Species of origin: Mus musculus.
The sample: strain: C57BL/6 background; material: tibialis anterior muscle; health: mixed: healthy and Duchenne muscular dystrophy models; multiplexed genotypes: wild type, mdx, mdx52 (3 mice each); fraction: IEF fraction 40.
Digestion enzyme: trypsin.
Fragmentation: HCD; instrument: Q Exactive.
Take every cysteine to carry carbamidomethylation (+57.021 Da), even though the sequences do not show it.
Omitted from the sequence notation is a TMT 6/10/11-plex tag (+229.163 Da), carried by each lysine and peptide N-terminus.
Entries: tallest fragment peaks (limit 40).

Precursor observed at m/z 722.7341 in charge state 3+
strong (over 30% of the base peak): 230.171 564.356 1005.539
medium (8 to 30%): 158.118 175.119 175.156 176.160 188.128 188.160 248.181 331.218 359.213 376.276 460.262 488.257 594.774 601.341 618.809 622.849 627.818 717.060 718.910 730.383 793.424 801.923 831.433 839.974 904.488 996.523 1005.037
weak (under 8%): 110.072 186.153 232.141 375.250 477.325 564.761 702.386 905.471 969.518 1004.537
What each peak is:
  376.276 y(1)+
  477.325 y(2)+
  564.356 y(3)+
  793.424 y(5)+
  718.910 y(9)++
  839.974 y(11)++
  904.488 y(12)++
  359.213 b(1)+
  488.257 b(2)+
  601.341 b(3)+
  730.383 b(4)+
  831.433 b(5)+
  801.923 b(10)++
  331.218 a(1)+
  460.262 a(2)+
  702.386 a(4)+
  717.060 prec-NH3+++
  230.171 whole tag
Interpretation: EELETANKNDSTK (very high)
Mods: only the fixed ones
Calculated monoisotopic mass: 2165.1784 Da
Mass error: +0.9 ppm
Bond coverage: 9 of 12
Protein: DNA topoisomerase 2-beta (Top2b, Q64511)
Neutral mass: 2165.180 Da